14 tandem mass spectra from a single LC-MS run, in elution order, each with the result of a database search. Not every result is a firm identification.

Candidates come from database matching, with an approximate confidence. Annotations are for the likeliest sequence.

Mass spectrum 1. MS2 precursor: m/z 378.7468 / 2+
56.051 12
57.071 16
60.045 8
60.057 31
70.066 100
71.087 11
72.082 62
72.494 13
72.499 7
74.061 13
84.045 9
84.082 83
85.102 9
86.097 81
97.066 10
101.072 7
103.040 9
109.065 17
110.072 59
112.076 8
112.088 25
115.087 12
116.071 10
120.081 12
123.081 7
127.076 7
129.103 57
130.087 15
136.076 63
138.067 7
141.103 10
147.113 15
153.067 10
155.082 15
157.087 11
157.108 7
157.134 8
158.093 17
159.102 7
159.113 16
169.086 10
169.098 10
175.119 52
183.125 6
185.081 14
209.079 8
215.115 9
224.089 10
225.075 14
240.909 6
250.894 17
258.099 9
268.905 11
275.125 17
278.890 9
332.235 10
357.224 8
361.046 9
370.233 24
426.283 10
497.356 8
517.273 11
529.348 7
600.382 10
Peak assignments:
175.12 y1 +R
529.35 y5
600.38 y6 +A
426.28 b4
157.11 y1-H2O
158.09 y1-NH3
215.12 y2-NH3
370.23 precursor-NH3++
72.08 immonium V
112.09 immonium R-NH3
Best hit: RAVVVGR (0.95)
PTMs: none | Formula: C32H61N13O8 | Intensity explained: 19% | Bond coverage: 4 of 6 | Order taken from the database: V5-G6

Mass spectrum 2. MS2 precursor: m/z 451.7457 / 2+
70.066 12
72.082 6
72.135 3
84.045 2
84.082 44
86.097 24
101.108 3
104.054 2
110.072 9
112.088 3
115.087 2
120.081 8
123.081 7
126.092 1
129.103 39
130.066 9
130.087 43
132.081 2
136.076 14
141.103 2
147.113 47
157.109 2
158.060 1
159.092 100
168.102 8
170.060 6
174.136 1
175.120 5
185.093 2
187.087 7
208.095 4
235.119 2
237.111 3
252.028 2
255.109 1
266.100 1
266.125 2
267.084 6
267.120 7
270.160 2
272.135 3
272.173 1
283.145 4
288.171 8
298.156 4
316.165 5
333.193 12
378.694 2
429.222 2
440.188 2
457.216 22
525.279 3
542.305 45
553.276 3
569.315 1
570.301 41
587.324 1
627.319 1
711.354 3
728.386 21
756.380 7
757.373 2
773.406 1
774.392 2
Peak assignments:
147.11 y1 +K
333.19 y2 +W
272.14 b2 +RD
457.22 b5 +AGG
570.30 b6 +L
756.38 b7 +W
378.69 b7++
129.10 y1-H2O
130.09 y1-NH3
316.17 y2-NH3
255.11 b2-NH3
440.19 b5-NH3
553.28 b6-NH3
429.22 a5
542.31 a6
728.39 a7
84.08 immonium K-NH3
86.10 immonium L/I
101.11 immonium K
112.09 immonium R-NH3
159.09 immonium W
Best hit: RDAGGLWK (0.95)
PTMs: none | Formula: C40H63N13O11 | Intensity explained: 73% | Bond coverage: 4 of 7 | Order taken from the database: R1-D2, A3-G5

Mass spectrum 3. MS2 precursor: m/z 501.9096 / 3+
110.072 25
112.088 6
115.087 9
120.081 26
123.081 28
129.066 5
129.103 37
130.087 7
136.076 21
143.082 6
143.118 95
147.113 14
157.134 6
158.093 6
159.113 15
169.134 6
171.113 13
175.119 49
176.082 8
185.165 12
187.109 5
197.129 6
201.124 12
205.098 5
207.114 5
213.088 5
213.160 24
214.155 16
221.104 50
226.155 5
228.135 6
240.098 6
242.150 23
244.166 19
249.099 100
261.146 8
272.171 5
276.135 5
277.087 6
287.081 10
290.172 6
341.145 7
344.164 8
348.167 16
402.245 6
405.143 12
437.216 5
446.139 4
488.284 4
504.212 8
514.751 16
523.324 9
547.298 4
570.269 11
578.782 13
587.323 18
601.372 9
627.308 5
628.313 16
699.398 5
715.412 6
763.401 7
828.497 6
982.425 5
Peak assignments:
175.12 y1 +R
437.22 y3 +FD
514.75 y9++
578.78 y10++ +Q
628.31 y11++ +V
249.10 b2 +[Gln->pyro-Glu]-QH
348.17 b3 +V
158.09 y1-NH3
570.27 y10-NH3++
221.10 a2
110.07 immonium H
112.09 immonium R-NH3
120.08 immonium F
136.08 immonium Y
Best hit: [Gln->pyro-Glu]-QHVQGAGSYRFDR (0.90)
PTMs: cyclisation to pyroglutamate on the N-terminus | Formula: C65H94N22O20 | Intensity explained: 39% | Bond coverage: 5 of 12 | Order taken from the database: Q1-H2, G5-R10, F11-D12

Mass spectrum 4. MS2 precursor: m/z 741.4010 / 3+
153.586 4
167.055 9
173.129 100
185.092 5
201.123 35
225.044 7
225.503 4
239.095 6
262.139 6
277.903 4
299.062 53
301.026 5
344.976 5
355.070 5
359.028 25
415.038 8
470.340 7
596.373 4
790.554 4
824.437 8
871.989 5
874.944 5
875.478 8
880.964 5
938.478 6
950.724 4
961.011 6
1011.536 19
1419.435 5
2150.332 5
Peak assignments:
262.14 y2 +DK
961.01 y17++
1011.54 y18++ +T
201.12 b2 +TV
173.13 a2
Best hit: TVTTATLSGVRPVDRYKDDK (0.60)

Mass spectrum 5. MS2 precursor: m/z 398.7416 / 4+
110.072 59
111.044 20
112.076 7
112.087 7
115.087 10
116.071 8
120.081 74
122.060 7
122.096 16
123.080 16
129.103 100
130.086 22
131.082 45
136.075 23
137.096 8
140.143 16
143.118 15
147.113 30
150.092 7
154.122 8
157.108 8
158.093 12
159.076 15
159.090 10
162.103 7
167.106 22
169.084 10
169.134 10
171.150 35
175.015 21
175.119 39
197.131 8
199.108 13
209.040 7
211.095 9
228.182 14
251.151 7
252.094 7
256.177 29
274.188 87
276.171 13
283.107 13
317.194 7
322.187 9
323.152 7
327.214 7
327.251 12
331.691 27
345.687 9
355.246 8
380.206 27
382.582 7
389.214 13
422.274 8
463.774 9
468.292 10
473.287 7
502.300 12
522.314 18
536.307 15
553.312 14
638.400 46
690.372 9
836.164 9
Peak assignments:
147.11 y1 +K
422.27 y3 +FK
256.18 b2 +RV
355.25 b3 +V
536.31 b9++
129.10 y1-H2O
130.09 y1-NH3
120.08 b2-NH3++
228.18 a2
327.25 a3
112.09 immonium R-NH3
Best hit: RVVTFRPSQVFKK (0.90)
PTMs: none | Formula: C74H122N22O17 | Intensity explained: 27% | Bond coverage: 5 of 12 | Order taken from the database: R1-V2, T4-Q9, F11-K12

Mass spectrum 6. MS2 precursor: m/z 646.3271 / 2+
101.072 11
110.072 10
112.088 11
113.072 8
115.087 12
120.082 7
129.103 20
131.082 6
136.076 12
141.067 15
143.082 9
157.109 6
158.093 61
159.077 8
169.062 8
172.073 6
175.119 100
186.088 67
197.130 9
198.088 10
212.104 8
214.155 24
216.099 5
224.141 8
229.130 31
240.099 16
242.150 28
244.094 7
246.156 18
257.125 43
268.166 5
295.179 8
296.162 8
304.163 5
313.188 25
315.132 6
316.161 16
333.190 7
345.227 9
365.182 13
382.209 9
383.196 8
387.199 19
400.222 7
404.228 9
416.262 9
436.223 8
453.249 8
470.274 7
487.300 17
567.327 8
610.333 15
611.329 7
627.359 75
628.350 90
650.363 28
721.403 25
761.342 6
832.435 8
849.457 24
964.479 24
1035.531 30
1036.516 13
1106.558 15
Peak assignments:
175.12 y1 +R
246.16 y2 +A
345.23 y3 +V
416.26 y4 +A
487.30 y5 +A
650.36 y6 +Y
721.40 y7 +A
849.46 y8 +Q
964.48 y9 +D
1035.53 y10 +A
1106.56 y11 +A
186.09 b2 +NA
257.13 b3 +A
157.11 y1-H2O
470.27 y5-NH3
832.44 y8-NH3
169.06 b2-NH3
240.10 b3-NH3
158.09 a2
229.13 a3
115.09 int AA-CO
143.08 int AA
216.10 int DQ-CO
242.15 int AAV
244.09 int DQ
313.19 int AAVA
315.13 int ADQ
101.07 immonium Q
112.09 immonium R-NH3
136.08 immonium Y
Best hit: NAAADQAYAAVAR (0.99)
PTMs: none | Formula: C54H86N18O19 | Intensity explained: 58% | Bond coverage: 11 of 12 | Order taken from the database: N1-A2

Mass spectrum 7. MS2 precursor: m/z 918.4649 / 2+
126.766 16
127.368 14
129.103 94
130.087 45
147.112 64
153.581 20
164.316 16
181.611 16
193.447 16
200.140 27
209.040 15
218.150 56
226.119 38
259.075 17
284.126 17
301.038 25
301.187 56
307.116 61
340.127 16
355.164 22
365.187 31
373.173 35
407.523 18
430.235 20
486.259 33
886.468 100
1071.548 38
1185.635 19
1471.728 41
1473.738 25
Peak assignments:
147.11 y1 +K
218.15 y2 +A
365.19 y3 +M[Oxidation]
373.17 b3 +DKE
486.26 b4 +L
1071.55 b10
1471.73 b14
129.10 y1-H2O
130.09 y1-NH3
200.14 y2-H2O
301.19 y3-CH4SO
226.12 b2-H2O
355.16 b3-H2O
886.47 precursor-CH4SO++
Best hit: DKELSGLRGDLSAEM[Oxidation]AK (0.90)
PTMs: oxidation on M15 | Formula: C75H130N22O29S | Intensity explained: 67% | Bond coverage: 6 of 16 | Order taken from the database: D1-E3, S5-D10, L11-E14

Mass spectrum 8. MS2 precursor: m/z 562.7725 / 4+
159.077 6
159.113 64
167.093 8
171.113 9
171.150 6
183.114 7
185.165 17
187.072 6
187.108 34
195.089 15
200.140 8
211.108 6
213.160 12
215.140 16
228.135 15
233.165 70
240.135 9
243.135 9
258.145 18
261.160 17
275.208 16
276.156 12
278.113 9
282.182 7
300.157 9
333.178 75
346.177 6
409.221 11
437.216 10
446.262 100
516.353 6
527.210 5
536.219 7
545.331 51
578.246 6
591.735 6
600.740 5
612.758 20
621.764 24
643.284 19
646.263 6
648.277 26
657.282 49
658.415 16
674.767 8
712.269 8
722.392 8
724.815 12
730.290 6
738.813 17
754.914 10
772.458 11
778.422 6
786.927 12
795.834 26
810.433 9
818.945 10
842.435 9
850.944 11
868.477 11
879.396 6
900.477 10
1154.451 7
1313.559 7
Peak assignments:
276.16 y2 +EK
333.18 y3 +G
167.09 y3++
446.26 y4 +L
545.33 y5 +V
658.42 y6 +L
772.46 y7 +N
243.14 b2 +IE
300.16 b3 +G
437.22 b4 +H
712.27 b6 +C[Carbamidomethyl]D
578.25 b10++
621.76 b11++ +S
1313.56 b12 +A
657.28 b12++
738.81 b13++ +Y
795.83 b14++ +N
258.15 y2-H2O
612.76 b11-H2O++
648.28 b12-H2O++
215.14 a2
409.22 a4
159.08 int GT
171.11 int LG
185.17 int LV-CO
187.07 int EG
195.09 int GH
200.14 int NL-CO
213.16 int LV
228.14 int NL
278.11 int YN
Best hit: IEGHC[Carbamidomethyl]DERGTSAYNLVLGEK (0.99)
PTMs: carbamidomethylation on C5 | Formula: C94H150N28O34S | Intensity explained: 59% | Bond coverage: 13 of 19 | Order taken from the database: I1-E2, C5-D6, E7-T10, E19-K20

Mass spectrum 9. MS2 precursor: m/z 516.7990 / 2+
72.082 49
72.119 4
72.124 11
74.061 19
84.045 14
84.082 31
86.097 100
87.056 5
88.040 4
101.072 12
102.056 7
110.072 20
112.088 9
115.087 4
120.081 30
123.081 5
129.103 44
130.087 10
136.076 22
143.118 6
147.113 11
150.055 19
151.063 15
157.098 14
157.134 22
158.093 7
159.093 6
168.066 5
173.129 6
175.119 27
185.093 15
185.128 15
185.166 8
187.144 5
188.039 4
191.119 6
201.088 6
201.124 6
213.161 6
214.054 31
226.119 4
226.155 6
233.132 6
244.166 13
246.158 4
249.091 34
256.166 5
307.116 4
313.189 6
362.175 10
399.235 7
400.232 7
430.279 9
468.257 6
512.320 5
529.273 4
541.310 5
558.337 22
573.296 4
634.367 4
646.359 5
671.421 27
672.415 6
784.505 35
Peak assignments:
175.12 y1 +R
246.16 y2 +A
430.28 y4 +AI
558.34 y5 +Q
671.42 y6 +L
784.51 y7 +L
249.09 b2 +TM[Oxidation]
362.18 b3 +L
158.09 y1-NH3
541.31 y5-NH3
185.09 b2-CH4SO
74.06 a1
256.17 int AIA
313.19 int LQA
84.05 immonium Q-NH3
86.10 immonium L/I
101.07 immonium Q
112.09 immonium R-NH3
Best hit: TM[Oxidation]LLQAIAR (0.99)
PTMs: oxidation on M2 | Formula: C44H81N13O13S | Intensity explained: 41% | Bond coverage: 6 of 8 | Order taken from the database: T1-M2, A6-I7

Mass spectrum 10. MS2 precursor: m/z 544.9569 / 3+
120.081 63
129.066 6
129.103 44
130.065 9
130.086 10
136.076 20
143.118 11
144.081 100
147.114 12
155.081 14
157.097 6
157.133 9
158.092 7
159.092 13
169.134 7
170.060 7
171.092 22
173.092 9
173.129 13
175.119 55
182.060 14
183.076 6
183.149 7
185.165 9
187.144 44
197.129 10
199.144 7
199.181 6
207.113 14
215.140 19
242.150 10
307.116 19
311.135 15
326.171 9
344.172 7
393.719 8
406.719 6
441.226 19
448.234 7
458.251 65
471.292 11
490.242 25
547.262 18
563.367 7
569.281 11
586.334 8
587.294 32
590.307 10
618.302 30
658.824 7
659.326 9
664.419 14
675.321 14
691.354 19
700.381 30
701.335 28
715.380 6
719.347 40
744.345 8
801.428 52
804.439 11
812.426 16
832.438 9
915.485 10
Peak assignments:
175.12 y1 +R
458.25 y3 +PW
587.29 y4 +E
700.38 y5 +I
801.43 y6 +T
490.24 b4
547.26 b5 +G
618.30 b6 +A
719.35 b7 +T
832.44 b8 +I
158.09 y1-NH3
344.17 y2-NH3
441.23 y3-NH3
569.28 y4-H2O
144.08 b2-NH3++
701.34 b7-H2O
590.31 a6
691.35 a7
804.44 a8
129.07 int GA
155.08 int AT-H2O
173.09 int AT
187.14 int TI-CO
197.13 int TI-H2O
215.14 int TI
120.08 immonium F
159.09 immonium W
Best hit: RFADGATITIEPWR (0.99)
PTMs: none | Formula: C74H113N21O21 | Intensity explained: 64% | Bond coverage: 9 of 13 | Order taken from the database: R1-D4, P12-W13

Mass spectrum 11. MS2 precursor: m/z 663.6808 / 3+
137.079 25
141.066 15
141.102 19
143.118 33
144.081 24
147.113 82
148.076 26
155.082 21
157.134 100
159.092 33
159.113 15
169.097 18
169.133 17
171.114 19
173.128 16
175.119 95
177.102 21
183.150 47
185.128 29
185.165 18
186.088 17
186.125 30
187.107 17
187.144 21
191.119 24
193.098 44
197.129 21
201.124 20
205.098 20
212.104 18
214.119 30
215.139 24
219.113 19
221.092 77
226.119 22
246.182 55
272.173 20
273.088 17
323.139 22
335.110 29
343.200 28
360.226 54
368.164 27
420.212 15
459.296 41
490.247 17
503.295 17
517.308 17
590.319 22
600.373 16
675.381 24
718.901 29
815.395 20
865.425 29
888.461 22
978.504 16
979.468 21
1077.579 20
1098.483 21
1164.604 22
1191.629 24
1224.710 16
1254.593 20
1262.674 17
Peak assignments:
147.11 y1 +K
246.18 y2 +V
360.23 y3 +N
459.30 y4 +V
718.90 y12++
590.32 y15+++ +FAN
221.09 b2 +YG
368.16 b3 +F
815.40 b14++
343.20 y3-NH3
193.10 a2
Best hit: YGFANPFRTEYAIVNVK (0.90)
PTMs: none | Formula: C94H137N23O25 | Intensity explained: 27% | Bond coverage: 7 of 16 | Order taken from the database: Y1-G2, A4-N5, P6-I13

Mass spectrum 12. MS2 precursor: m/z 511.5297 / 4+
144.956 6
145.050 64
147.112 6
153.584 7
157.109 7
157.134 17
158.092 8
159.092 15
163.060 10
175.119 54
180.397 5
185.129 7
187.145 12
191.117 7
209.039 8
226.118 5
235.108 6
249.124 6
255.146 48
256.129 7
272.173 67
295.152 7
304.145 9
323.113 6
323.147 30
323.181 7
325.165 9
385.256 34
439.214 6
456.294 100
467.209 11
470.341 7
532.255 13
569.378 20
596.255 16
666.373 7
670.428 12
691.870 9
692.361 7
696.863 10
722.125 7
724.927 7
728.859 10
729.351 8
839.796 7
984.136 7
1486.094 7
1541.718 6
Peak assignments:
175.12 y1 +R
272.17 y2 +P
385.26 y3 +L
456.29 y4 +A
569.38 y5 +L
670.43 y6 +T
304.15 b2 +RM[Oxidation]
467.21 b3 +Y
596.26 b4 +E
157.11 y1-H2O
158.09 y1-NH3
255.15 y2-NH3
532.26 b4-CH4SO
728.86 b11-H2O++
729.35 b11-NH3++
439.21 a3
157.13 int LA-CO
185.13 int LA
Best hit: RM[Oxidation]YEFFDRLVTLALPR (0.99)
PTMs: oxidation on M2 | Formula: C94H147N25O24S | Intensity explained: 59% | Bond coverage: 9 of 15 | Order taken from the database: R1-M2, F5-V10

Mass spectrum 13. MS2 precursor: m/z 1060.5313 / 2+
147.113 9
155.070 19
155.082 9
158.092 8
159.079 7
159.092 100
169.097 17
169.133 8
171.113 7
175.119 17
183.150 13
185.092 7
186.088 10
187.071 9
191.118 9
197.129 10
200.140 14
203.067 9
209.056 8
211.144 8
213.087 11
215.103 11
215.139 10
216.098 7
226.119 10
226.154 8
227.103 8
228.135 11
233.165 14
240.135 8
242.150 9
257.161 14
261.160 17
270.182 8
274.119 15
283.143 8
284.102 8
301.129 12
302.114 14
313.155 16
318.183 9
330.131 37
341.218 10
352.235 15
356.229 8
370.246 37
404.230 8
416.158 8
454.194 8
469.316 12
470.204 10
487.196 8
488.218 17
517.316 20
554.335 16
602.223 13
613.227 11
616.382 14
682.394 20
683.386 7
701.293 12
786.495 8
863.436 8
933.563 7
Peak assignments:
313.16 y2 +FF
554.34 y4 +KL
682.39 y6 +GA
215.10 b2 +VD
330.13 b3 +D
701.29 b6 +WNA
613.23 b5-NH3
228.14 int VGA
257.16 int GAK
270.18 int LVG
318.18 int GFL
341.22 int LVGA
356.23 int VGAK
370.25 int GAKL
416.16 int DWN
487.20 int DWNA
159.09 immonium W
Best hit: VDDWNASSFGFLVGAKLFF (0.90)
PTMs: none | Formula: C103H142N22O27 | Intensity explained: 40% | Bond coverage: 6 of 18 | Order taken from the database: V1-D2, W4-A6, S7-V13, G14-A15, K16-L17

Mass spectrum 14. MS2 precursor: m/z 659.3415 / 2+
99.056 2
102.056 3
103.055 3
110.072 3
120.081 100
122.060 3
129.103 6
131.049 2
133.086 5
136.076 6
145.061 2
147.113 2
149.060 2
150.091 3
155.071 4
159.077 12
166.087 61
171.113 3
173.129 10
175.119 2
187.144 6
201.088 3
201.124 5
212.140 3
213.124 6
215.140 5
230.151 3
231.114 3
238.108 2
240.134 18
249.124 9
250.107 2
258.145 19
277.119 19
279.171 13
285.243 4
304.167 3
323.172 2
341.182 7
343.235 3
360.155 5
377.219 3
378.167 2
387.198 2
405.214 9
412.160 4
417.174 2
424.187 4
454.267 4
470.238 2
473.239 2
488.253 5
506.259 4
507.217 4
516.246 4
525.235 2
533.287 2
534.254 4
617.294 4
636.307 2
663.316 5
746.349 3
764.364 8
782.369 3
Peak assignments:
166.09 y1 +F
279.17 y2 +L
159.08 b2 +TG
258.15 b3 +V
405.21 b4 +F
534.25 b5 +E
782.37 b7 +FT
240.13 b3-H2O
516.25 b5-H2O
663.32 b6-H2O
764.36 b7-H2O
230.15 a3
377.22 a4
506.26 a5
145.06 int GS
171.11 int IG
173.13 int SL-CO
187.14 int TI-CO
201.12 int SL
215.14 int TI
231.11 int FT-H2O
249.12 int FT
277.12 int FE
304.17 int GVF
360.16 int EFT-H2O
378.17 int EFT
424.19 int FEF
525.24 int FEFT
102.06 immonium E
120.08 immonium F
Best hit: TGVFEFTIGSLF (0.99)
PTMs: none | Formula: C64H92N12O18 | Intensity explained: 76% | Bond coverage: 7 of 11 | Order taken from the database: T1-G2, F6-T7, I8-S10

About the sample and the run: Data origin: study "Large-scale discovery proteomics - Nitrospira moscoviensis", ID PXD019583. The biological source of the sample is Nitrospira moscoviensis. Digestion protease: trypsin. MS used: Q Exactive.